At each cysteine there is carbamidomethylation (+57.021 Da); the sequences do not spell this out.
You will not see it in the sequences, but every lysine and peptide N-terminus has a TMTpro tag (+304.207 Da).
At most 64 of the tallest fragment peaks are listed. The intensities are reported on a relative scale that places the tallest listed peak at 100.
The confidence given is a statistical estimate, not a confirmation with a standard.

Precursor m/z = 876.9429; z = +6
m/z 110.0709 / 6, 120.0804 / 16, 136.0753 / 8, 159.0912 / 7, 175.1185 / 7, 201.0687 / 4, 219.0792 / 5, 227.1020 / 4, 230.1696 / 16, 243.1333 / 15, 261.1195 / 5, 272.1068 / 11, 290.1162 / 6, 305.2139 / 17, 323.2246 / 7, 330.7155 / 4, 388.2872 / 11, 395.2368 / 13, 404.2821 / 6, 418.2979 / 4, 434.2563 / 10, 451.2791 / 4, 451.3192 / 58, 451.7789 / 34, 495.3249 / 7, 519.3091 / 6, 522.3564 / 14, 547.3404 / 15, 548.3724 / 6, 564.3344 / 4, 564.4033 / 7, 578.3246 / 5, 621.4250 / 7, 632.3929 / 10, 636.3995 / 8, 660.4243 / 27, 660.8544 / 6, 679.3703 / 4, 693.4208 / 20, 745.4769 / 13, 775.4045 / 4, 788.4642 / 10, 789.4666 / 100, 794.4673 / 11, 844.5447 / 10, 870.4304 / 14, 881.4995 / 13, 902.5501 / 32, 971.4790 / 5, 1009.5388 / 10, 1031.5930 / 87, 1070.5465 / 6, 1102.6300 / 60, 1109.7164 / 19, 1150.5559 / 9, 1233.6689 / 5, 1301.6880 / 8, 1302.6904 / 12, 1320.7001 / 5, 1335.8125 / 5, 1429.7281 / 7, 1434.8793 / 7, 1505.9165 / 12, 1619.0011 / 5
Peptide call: TASIKPEVALLDTQDMENMSDDDGWEFVNLGDQQSFGIK
Estimated confidence: 60%
Annotated peaks: 451.3192 (y1); 1109.7164 (b5); 305.2139 (tag ion); 120.0804 (imm. F); 1505.9165 (b9); 1434.8793 (b8); 621.4250 (y3); 564.4033 (y2); 159.0912 (imm. W); 1619.0011 (b10); 1335.8125 (b7); 564.3344 (b3)
Another precursor seems to contribute: ELLELEAMSMAVESTGNAK/3 at m/z 877.80, with 522.3564 (y2); 547.3404 (b2); 636.3995 (y3); 660.4243 (b3); 693.4208 (y4); 789.4666 (b4); 794.4673 (y5); 881.4995 (y6); 902.5501 (b5); 1031.5930 (b6); 1102.6300 (b7); 1233.6689 (b8); 1320.7001 (b9)

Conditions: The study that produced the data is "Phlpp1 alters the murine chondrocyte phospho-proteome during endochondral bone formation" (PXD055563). Material from Mus musculus was analysed. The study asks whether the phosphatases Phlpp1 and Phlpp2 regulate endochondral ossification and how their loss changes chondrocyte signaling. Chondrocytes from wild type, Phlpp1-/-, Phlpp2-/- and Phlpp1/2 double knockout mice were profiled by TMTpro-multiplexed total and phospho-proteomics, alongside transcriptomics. Experimental condition: material: chondrocytes; extract: total protein (unenriched); fraction: 01. The proteins had been digested by trypsin. These spectra were measured on Orbitrap Fusion Lumos.